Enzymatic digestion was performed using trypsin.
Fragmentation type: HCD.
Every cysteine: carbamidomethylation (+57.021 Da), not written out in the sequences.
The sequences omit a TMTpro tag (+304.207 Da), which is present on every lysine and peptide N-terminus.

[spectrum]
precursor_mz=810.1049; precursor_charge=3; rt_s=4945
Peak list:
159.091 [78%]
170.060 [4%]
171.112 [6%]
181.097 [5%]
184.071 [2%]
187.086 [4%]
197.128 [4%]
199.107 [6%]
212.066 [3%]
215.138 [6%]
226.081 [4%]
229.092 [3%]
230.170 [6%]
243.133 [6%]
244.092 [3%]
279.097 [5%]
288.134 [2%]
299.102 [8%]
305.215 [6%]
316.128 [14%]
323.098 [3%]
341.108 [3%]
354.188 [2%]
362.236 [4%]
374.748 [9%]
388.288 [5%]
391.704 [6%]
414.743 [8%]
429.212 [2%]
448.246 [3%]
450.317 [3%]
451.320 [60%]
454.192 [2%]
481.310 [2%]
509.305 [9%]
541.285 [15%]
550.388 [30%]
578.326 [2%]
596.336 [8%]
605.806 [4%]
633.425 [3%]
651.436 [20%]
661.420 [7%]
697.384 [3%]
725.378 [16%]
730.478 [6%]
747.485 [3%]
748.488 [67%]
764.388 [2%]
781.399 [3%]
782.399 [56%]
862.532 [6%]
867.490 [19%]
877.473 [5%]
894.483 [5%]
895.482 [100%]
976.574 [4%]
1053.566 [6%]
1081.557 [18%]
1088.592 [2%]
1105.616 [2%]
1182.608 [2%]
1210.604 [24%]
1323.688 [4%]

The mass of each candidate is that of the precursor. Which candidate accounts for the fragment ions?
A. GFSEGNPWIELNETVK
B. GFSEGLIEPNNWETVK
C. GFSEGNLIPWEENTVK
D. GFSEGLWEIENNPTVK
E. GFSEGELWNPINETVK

GFSEGLWEIENNPTVK, choice D. Looking at matched b and y ions, we get 8 for A, 9 for B, 8 for C, 17 for D and 9 for E.

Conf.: confident
Marked peaks: [(451.320, "y1+"), (550.388, "y2+"), (651.436, "y3+"), (748.488, "y4+"), (374.748, "y4++"), (862.532, "y5+"), (976.574, "y6+"), (1105.616, "y7+"), (362.236, "b1+"), (509.305, "b2+"), (596.336, "b3+"), (725.378, "b4+"), (782.399, "b5+"), (895.482, "b6+"), (1081.557, "b7+"), (1210.604, "b8+"), (1323.688, "b9+"), (633.425, "y3-H2O+"), (730.478, "y4-H2O+"), (1088.592, "y7-NH3+"), (578.326, "b3-H2O+"), (764.388, "b5-H2O+"), (877.473, "b6-H2O+"), (481.310, "a2+"), (697.384, "a4+"), (867.490, "a6+"), (1053.566, "a7+"), (1182.608, "a8+"), (171.112, "int(GL)"), (181.097, "int(PT-H2O)"), (199.107, "int(PT)"), (215.138, "int(EI-CO)"), (226.081, "int(EN-H2O)"), (229.092, "int(NN)"), (243.133, "int(EI)"), (244.092, "int(EN)"), (288.134, "int(WE-CO)"), (316.128, "int(WE)"), (429.212, "int(LWE)"), (159.091, "Imm-W"), (305.215, "whole tag")]